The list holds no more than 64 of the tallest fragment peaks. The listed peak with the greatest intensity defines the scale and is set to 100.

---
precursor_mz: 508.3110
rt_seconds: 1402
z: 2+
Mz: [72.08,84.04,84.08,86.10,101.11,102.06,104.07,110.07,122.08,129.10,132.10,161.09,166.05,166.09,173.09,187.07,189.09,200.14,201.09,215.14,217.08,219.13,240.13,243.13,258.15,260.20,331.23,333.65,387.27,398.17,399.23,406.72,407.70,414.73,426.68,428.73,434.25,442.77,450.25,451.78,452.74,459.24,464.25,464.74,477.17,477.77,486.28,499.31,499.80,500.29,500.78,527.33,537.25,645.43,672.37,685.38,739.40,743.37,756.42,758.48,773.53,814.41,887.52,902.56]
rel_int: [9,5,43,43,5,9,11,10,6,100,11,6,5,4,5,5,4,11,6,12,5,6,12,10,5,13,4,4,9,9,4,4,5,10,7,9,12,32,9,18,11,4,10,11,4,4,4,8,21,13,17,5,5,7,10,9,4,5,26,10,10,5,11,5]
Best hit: KEKEGIAKI
Estimated probability: 0.98
Modified residues: none; Formula: C45H82N12O14; Monoisotopic mass: 1014.6073 Da; Share of listed intensity explained: 40%; Measured neutral mass: 1014.607 Da; Order not shown by the fragments: K3-I6
Annotation: [(132.10, "y1"), (260.20, "y2"), (331.23, "y3"), (758.48, "y7"), (887.52, "y8"), (258.15, "b2"), (685.38, "b6"), (756.42, "b7"), (442.77, "b8++"), (240.13, "b2-H2O"), (739.40, "b7-NH3"), (434.25, "b8-NH3++"), (101.11, "a1"), (499.31, "precursor-H2O++"), (499.80, "precursor-NH3++"), (84.04, "immonium E-H2O"), (84.08, "immonium K-NH3"), (86.10, "immonium L/I"), (102.06, "immonium E")]

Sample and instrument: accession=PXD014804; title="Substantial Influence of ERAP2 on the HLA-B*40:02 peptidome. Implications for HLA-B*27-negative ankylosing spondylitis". Origin (species): Homo sapiens. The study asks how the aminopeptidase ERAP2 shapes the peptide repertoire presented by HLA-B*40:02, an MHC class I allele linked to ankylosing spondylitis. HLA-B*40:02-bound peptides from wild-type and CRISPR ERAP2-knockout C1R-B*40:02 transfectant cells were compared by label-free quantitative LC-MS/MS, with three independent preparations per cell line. Recorded for this sample: strain: HMy2.C1R transfected with HLA-B*40:02; material: B lymphoblastoid cells; extract: HLA class I-bound peptides (W6/32 immunoaffinity, acid elution). Protease treatment was omitted before the peptides were measured. The instrument was Q Exactive, and the fragmentation method was HCD.